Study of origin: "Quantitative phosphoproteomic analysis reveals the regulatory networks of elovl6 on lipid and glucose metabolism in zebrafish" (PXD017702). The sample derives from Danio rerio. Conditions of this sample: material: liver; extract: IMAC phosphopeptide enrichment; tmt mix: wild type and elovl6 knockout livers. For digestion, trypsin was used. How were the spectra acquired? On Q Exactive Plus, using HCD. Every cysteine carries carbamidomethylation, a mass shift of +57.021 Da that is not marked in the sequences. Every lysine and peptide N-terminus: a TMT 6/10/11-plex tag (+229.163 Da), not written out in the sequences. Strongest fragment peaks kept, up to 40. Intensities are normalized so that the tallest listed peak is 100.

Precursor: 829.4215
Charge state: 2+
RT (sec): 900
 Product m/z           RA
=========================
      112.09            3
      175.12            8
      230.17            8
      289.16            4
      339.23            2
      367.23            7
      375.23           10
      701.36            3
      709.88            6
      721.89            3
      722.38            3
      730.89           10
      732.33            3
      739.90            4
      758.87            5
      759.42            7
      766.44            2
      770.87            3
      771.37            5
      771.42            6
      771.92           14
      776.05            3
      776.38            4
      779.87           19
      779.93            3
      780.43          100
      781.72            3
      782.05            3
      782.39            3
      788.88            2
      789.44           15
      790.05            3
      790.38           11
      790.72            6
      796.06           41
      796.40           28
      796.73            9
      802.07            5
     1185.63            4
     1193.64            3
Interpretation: HPVRAS(+79.97)NPDLSR (probable, 90%)
Modified residues: phosphorylation on S6 | Elemental formula: C64[13C]4H114N22[15N]O23P | Monoisotopic mass: 1656.8300 Da | Precursor mass error: -0.9 ppm | Share of listed intensity explained: 38% | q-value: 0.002 | Observed mass: 1656.828 Da | Order not fixed by the main ion series: P2-S6, N7-D9, L10-S11
Matched peaks: 780.43 is p-H3PO4++, 375.23 is y3, 175.12 is y1, 230.17 is intact tag, 367.23 is b1, 1185.63 is b9-H3PO4, 701.36 is y6, 112.09 is R-NH3 immonium, 1193.64 is y11-H3PO4, 339.23 is a1